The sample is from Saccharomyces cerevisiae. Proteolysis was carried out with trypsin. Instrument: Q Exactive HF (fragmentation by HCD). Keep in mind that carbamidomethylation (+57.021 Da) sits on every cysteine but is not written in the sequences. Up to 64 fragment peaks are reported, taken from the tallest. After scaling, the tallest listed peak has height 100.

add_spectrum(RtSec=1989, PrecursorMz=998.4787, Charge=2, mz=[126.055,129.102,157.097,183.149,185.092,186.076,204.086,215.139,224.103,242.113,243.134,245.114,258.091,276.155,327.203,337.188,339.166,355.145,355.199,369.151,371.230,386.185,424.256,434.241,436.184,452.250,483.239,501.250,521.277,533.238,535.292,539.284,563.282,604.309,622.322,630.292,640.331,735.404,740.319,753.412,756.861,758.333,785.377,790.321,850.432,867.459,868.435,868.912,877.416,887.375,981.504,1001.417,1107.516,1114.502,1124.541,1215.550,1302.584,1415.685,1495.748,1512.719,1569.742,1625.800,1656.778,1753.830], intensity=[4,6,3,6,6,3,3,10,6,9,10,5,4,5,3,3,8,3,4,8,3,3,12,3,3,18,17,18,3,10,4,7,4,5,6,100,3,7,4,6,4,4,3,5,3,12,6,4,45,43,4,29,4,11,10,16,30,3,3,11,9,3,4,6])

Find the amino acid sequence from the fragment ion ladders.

Precursor: m/z 998.4787; charge: 2+; neutral mass: 1994.943 Da.

Start at 19.018 (water plus a proton) and follow the y series from the C-terminus:
y2 276.155: +257.137 = a gap that fits E + K, or R + T (order open)
y3 436.184: +160.029 = C(+57.02)
y4 533.238: +97.054 = P
y5 630.292: +97.054 = P
y6 790.321: +160.029 = C(+57.02)
y7 887.375: +97.054 = P
y8 1001.417: +114.042 = N
y9 1114.502: +113.085 = L/I
y10 1215.550: +101.048 = T
y11 1302.584: +87.034 = S
y13 1512.719: +210.135 = a gap that fits L/I + P (order open)
y14 1569.742: +57.023 = G
y15 1656.778: +87.036 = S
y16 1753.830: +97.052 = P
Intact peptide (MH+) less the final y ion: 242.12 = a gap that fits E + L/I, or K + N, or N + Q (order open)

These steps get as far as [gap 242.12]PSG[gap 210.135]STLNPCPPC[gap 257.137], leaving the gaps open. L is written for L/I.

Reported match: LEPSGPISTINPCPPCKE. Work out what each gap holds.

LE weighs 242.127, for the gap of 242.12.
PI weighs 210.137, for the gap of 210.135.
KE weighs 257.138, for the gap of 257.137.
Whole peptide: calculated 1994.944 Da, measured 1994.943.

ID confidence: 0.99
Fragment annotation: 157.097 internal PS-CO | 185.092 internal PS | 215.139 a_2 | 224.103 internal PSG-H2O | 242.113 internal PSG | 243.134 b_2 | 258.091 internal PC | 276.155 y_2 | 339.166 internal PSGP | 355.145 internal PCP | 355.199 internal SGPI | 386.185 internal PCK | 436.184 y_3 | 452.250 internal PSGPI | 483.239 internal PPCK | 533.238 y_4 | 539.284 internal PSGPIS | 563.282 b_6-H2O | 630.292 y_5 | 740.319 internal PCPPCK | 756.861 y_13++ | 785.377 y_14++ | 790.321 y_6 | 877.416 y_16++ | 887.375 y_7 | 1001.417 y_8 | 1114.502 y_9 | 1215.550 y_10 | 1302.584 y_11 | 1512.719 y_13 | 1569.742 y_14 | 1656.778 y_15 | 1753.830 y_16